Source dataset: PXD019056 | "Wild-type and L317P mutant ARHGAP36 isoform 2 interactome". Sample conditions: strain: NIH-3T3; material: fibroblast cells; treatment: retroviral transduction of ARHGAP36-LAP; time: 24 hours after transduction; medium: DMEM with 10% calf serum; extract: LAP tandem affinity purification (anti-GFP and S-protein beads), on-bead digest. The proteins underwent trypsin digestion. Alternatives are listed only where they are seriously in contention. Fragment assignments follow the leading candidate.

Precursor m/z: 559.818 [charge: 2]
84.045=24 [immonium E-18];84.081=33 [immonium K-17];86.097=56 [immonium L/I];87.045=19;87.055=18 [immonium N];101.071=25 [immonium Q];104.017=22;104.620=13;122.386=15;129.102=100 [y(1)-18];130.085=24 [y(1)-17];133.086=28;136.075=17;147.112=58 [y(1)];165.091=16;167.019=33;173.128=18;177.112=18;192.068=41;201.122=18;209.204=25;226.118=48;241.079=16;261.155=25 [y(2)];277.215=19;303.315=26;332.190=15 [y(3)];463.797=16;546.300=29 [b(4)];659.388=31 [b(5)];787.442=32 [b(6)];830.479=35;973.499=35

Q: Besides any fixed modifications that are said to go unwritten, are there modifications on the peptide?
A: No modifications to list.

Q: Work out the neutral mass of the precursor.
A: 1117.621 Da, from (m/z − 1.00728) × 2.

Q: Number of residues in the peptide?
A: 9 amino acid residues.

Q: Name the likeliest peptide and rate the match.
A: RLEFLQANK (near certain, 99%)

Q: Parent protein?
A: Protein phosphatase 1 regulatory subunit 15B (Ppp1r15b, Q8BFW3), residues 294 to 302.

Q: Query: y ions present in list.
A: y1, y2 and y3.